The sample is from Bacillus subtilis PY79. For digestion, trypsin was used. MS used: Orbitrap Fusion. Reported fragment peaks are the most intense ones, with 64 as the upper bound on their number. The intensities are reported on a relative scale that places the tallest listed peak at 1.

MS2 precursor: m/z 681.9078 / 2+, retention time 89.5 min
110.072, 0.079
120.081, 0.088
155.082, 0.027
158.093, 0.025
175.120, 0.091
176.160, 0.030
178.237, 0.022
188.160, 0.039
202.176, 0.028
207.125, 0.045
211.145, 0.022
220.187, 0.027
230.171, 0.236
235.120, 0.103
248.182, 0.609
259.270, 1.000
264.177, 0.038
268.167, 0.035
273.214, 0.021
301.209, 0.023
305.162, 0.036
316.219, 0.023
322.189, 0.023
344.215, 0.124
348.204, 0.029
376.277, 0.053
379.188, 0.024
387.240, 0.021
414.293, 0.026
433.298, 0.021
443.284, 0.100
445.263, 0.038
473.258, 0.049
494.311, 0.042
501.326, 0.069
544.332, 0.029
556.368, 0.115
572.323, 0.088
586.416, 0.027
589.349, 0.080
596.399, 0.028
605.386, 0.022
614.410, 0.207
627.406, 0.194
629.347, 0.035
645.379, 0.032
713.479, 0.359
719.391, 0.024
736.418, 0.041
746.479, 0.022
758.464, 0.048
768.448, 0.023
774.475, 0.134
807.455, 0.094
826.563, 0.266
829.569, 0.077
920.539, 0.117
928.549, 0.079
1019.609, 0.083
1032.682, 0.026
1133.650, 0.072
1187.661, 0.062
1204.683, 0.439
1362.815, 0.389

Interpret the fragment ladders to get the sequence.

The precursor at m/z 681.9078 with charge 2+ has a neutral mass of 1361.801 Da.

With water plus a proton (19.018) as the starting point, the y ladder from the C-terminus reads:
y1 175.120: +156.102 = R
y2 322.189: +147.069 = F
y 589.349: +267.160 = a gap (residues unknown)
y 736.418: +147.069 = F
y 807.455: +71.037 = A
y 920.539: +113.084 = L/I
y 1019.609: +99.070 = V
Mass difference, last y ion to MH+: 343.20 = N with the terminal +229.16

b ladder, read from the N-terminal end, beginning with a proton (1.007):
b1 344.215: +343.208 = N with the terminal +229.16
b2 443.284: +99.069 = V
b3 556.368: +113.084 = L/I
b4 627.406: +71.038 = A
b5 774.475: +147.069 = F
b7 928.549: +154.074 = possibly G + P (order not shown)
From the final b ion to the whole peptide (MH+ minus water): 416.25 = a gap (residues unknown)

Between the cleavages of b 928.549 and y 322.189, by the precursor mass: 113.08 = L/I

The steps fix [TMT6plex]-NVLAF{154.074}LFR, where a mass stands for residues that they leave open. Each L may be isoleucine.

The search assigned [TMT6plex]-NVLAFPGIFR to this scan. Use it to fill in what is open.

Gap 154.074 -> PG (154.074)
Whole peptide: calculated 1361.802 Da, measured 1361.801.

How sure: 0.99
Annotated peaks: 120.081 -> imm. F, 158.093 -> y1-NH3, 175.120 -> y1, 230.171 -> intact tag, 268.167 -> PGI internal, 305.162 -> y2-NH3, 316.219 -> a1, 322.189 -> y2, 344.215 -> b1, 443.284 -> b2, 556.368 -> b3, 572.323 -> y5-NH3, 589.349 -> y5, 627.406 -> b4, 719.391 -> y6-NH3, 736.418 -> y6, 746.479 -> a5, 774.475 -> b5, 807.455 -> y7, 920.539 -> y8, 928.549 -> b7, 1019.609 -> y9, 1362.815 -> precursor